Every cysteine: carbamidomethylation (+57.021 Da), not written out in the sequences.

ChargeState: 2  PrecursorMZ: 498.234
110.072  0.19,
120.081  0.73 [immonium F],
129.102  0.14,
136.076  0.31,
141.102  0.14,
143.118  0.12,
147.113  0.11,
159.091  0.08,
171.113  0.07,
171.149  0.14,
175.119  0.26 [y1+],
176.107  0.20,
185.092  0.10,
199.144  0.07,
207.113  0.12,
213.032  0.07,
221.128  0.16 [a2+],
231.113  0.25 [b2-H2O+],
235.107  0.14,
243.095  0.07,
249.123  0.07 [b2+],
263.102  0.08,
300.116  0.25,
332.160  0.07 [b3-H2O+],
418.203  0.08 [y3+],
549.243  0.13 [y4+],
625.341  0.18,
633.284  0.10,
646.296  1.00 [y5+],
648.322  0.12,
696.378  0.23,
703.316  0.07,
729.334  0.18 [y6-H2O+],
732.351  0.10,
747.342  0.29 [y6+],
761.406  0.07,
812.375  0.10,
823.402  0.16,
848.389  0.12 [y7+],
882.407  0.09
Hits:
1) FTTPMQDR: 99%
Modifications: none
Molecular formula: C42H66N12O14S
Theoretical neutral mass: 994.4542 Da
Protein match: Myosin-binding protein H (mybphb, A6H8Q3)
Protein positions: 431-438
Observed mass: 994.453 Da

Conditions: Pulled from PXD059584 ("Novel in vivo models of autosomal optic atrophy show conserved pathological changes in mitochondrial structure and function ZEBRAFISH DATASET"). The sample under study is from Danio rerio. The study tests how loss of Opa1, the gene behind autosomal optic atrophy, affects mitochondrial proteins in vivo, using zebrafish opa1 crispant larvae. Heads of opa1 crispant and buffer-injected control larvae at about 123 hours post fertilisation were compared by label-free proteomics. The digesting enzyme was trypsin. Recorded on Q Exactive. Charge deconvolution was applied to those fragments whose charge was readable.